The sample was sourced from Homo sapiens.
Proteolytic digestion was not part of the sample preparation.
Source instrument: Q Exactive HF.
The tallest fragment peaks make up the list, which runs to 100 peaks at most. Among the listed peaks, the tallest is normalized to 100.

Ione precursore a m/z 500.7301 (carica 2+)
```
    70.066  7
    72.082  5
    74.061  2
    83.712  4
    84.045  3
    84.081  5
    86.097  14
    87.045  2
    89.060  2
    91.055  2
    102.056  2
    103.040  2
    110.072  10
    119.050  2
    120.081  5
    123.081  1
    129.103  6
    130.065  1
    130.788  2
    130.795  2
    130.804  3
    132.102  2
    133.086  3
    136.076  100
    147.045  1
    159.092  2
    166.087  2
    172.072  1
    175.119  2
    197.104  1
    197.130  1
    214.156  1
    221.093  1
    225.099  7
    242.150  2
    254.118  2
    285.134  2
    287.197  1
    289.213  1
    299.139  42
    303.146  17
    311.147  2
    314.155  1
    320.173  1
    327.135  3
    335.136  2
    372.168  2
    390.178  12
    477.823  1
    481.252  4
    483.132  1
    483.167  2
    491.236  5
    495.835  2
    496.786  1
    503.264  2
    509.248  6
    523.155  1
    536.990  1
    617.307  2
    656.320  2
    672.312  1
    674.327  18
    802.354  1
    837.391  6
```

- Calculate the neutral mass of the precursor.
  999.446 Da. Working: subtract the proton mass 1.00728 from the m/z, then multiply by 2.

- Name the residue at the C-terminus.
  Phenylalanine, written F.

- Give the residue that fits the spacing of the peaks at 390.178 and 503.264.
  Subtraction gives 113.086, which matches the residue mass of leucine or isoleucine (L/I) (113.084).

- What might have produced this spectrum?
  YYGNISHF
Conf.: very high
Other candidates: nothing close

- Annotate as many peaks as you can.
  166.09 is y1, 303.15 is y2, 390.18 is y3, 503.26 is y4, 617.31 is y5, 674.33 is y6, 837.39 is y7, 327.14 is b2, 285.13 is y2-H2O, 372.17 is y3-H2O, 656.32 is y6-H2O, 299.14 is a2, 172.07 is internal-GN, 197.10 is internal-SH-CO, 221.09 is internal-YG, 225.10 is internal-SH, 335.14 is internal-YGN, 86.10 is imm(L/I), 110.07 is imm(H), 120.08 is imm(F), 136.08 is imm(Y)

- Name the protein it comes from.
  Histone-lysine N-methyltransferase SUV39H1 (SUV39H1, O43463), residues 314 to 321.

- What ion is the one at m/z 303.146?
  Ion y2 is the peak at m/z 303.146: the last 2 residues (HF), charge 1+.